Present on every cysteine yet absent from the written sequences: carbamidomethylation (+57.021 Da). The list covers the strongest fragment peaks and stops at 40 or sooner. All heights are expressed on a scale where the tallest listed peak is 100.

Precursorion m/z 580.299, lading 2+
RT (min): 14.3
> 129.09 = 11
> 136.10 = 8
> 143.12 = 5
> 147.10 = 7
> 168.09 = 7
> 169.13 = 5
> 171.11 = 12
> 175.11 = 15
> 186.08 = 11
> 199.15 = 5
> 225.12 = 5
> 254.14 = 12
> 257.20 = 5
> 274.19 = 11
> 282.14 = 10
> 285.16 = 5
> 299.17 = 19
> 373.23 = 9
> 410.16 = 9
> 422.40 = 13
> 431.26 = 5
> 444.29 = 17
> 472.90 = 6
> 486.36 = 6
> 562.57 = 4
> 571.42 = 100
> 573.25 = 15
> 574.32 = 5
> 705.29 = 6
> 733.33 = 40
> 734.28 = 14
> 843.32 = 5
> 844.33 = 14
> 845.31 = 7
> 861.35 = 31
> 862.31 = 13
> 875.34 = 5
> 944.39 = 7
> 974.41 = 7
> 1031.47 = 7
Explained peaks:
571.42,precursor-H2O++
733.33,y6
861.35,y7
299.17,b3
444.29,y4
573.25,y5
175.11,y1
734.28,y6 iso1
844.33,y7-NH3
862.31,y7 iso1
422.40,y7-H2O++
274.19,y2
186.08,b2
282.14,b3-NH3
373.23,y3
410.16,b4-NH3
974.41,y8
845.31,y7-NH3 iso1
168.09,b2-H2O
1031.47,y9
843.32,y7-H2O
257.20,y2-NH3
431.26,y7++
574.32,y5 iso1
Peptide matches:
#1 QGIQCEAVVR | 99%
Modifications: only the fixed ones; Elemental formula: C47H82N16O16S; Share of listed intensity explained: 78%; Cleavages seen: 9 of 9; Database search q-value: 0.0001; Protein's organism: Drosophila melanogaster; Precursor neutral mass: 1158.583 Da; Order not fixed by the main ion series: none

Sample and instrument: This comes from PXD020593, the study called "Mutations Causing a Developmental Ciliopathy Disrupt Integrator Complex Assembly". The study's record names Drosophila melanogaster and Homo sapiens. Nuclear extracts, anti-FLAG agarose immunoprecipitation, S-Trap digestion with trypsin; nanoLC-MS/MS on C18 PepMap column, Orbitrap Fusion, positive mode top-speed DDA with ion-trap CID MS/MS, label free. Sample conditions: strain: S2. Cleaved with trypsin. The experiment used Orbitrap Fusion as its mass spectrometer. Fragments were measured at unit resolution, so match them within 0.5 m/z.